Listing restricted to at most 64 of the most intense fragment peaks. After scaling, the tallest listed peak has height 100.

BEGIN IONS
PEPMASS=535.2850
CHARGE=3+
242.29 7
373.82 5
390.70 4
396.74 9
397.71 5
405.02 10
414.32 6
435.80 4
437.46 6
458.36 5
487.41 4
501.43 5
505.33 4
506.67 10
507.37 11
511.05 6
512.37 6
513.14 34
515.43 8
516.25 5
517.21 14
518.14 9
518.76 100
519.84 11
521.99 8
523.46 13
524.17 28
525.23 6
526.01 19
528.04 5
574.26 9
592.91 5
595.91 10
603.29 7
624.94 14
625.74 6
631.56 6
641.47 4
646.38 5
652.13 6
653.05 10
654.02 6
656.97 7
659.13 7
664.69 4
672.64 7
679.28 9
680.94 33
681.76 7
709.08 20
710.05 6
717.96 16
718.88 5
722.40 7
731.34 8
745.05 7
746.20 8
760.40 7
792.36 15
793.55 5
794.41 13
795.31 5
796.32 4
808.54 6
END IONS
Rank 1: NSLVFQALQDEAIR
Chance of being right: 90%
Close rivals: none found
Monoisotopic mass: 1602.8366 Da
Bonds covered: 5 of 13
Protein: PDZ domain-containing protein (BEMITA_LOCUS6348, A0A9P0A9Y2)
Protein positions: 196-209
Taxon: Bemisia tabaci
Ion assignments:
603.29,y(5)
731.34,y(6)
458.36,y(8)^2
595.91,y(10)^2
760.40,b(7)

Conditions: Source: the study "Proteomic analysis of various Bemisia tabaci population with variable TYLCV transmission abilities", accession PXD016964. The sample under study is from Bemisia tabaci. Sample conditions: material: whole adult insects; medium: cotton seedlings. Protein cleavage by trypsin. These spectra were measured on LTQ Orbitrap Velos. Fragment m/z values are accurate only to about 0.5.